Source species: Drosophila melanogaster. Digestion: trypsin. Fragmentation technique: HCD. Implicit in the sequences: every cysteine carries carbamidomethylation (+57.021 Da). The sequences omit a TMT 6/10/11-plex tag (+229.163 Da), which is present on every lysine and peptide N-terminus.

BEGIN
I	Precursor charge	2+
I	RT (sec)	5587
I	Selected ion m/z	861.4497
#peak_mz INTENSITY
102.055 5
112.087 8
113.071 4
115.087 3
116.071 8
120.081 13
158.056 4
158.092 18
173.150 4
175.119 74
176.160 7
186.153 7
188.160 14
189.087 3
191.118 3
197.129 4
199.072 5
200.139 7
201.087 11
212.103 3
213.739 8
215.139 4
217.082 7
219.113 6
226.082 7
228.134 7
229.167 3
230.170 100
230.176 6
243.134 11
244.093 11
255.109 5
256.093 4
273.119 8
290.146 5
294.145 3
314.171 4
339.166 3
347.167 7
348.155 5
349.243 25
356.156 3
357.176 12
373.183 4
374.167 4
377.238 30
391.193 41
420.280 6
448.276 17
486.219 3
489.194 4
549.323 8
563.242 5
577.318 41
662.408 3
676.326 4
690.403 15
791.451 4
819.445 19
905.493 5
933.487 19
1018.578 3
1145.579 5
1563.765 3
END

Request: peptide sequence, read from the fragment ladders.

The neutral mass is 1720.885 Da for the 2+ precursor at m/z 861.4497.

y series, reading in from the C-terminus, initial value water plus a proton (19.018):
y1 175.119: +156.101 = R
y2 290.146: +115.027 = D
y3 391.193: +101.047 = T
y5 563.242: +172.049 = a gap (could be D + G, in either order)
y6 676.326: +113.084 = L/I
y ion 1145.579: +469.253 = a stretch of undetermined residues
Taking the last y ion from MH+ leaves 576.31 = a stretch of undetermined residues

Take a proton (1.007) as the start and read the b series from the N-terminus:
b1 377.238: +376.231 = F with the terminal +229.16
b2 448.276: +71.038 = A
b3 577.318: +129.042 = E
b4 690.403: +113.085 = L/I
b5 819.445: +129.042 = E
b6 933.487: +114.042 = N

Joining the ladders at b 933.487 and y 676.326: 113.09 = L/I

Combined: FAELENLL<gap 172.049>TDR. These steps give only the mass of each gap. Read L as L or I.

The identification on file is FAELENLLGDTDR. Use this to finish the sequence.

172.049 = GD (calculated 172.048)
Whole peptide: calculated 1720.883 Da, measured 1720.885.

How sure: 99%
Annotated peaks: imm(E) = 102.055 | imm(R-NH3) = 112.087 | imm(F) = 120.081 | y1-NH3 = 158.092 | y1 = 175.119 | internal-DT-CO = 189.087 | internal-DT-H2O = 199.072 | internal-NL-CO = 200.139 | internal-AE = 201.087 | internal-EL-CO = 215.139 | internal-DT = 217.082 | internal-EN-H2O = 226.082 | internal-NL = 228.134 | tag ion = 230.170 | internal-EL = 243.134 | internal-EN = 244.093 | y2-NH3 = 273.119 | y2 = 290.146 | internal-AEL = 314.171 | internal-LEN-H2O = 339.166 | a1 = 349.243 | internal-LEN = 357.176 | y3-H2O = 373.183 | y3-NH3 = 374.167 | b1 = 377.238 | y3 = 391.193 | a2 = 420.280 | b2 = 448.276 | internal-ELEN = 486.219 | y4-NH3 = 489.194 | a3 = 549.323 | y5 = 563.242 | b3 = 577.318 | a4 = 662.408 | y6 = 676.326 | b4 = 690.403 | a5 = 791.451 | b5 = 819.445 | a6 = 905.493 | b6 = 933.487 | y10 = 1145.579